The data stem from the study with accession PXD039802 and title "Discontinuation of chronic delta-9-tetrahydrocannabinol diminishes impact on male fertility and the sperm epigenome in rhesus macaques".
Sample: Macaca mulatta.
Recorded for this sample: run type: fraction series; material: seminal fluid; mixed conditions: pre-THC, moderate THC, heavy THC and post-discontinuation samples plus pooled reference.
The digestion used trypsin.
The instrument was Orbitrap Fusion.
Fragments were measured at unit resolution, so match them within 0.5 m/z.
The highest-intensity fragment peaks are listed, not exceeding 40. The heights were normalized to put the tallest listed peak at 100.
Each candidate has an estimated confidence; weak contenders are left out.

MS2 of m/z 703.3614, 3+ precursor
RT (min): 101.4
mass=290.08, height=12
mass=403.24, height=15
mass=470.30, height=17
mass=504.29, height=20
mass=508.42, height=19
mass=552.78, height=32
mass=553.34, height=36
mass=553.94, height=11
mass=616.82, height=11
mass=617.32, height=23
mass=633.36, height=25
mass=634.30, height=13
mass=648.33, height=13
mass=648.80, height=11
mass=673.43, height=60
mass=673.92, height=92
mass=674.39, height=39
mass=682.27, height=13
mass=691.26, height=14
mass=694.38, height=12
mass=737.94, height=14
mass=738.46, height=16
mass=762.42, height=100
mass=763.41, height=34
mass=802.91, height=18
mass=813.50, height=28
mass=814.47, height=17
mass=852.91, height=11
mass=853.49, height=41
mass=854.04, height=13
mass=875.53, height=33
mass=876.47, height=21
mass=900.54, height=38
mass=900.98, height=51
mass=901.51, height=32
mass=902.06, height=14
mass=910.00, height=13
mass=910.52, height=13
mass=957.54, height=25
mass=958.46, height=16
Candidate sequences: {"(+304.21)-YMTISGFQIEETIDR isolated at M+1": 0.75, "(+304.21)-YMTISGFQ(+0.98)IEETIDR": 0.15}
Either deamidation, or the instrument picked a heavier isotope.
Assignments for the first candidate: y2 (290.08); y3 (403.24); y4 (504.29); b7^2 (552.78); b8^2 (616.82); y5 (633.36); y5 13C (634.30); b9^2 (673.43); b10^2 (737.94); y6 (762.42); y6 13C (763.41); b4 (813.50); b4 13C (814.47); b12^2 (852.91); y7 (875.53); y7 13C (876.47); b5 (900.54); b6 (957.54); b6 13C (958.46)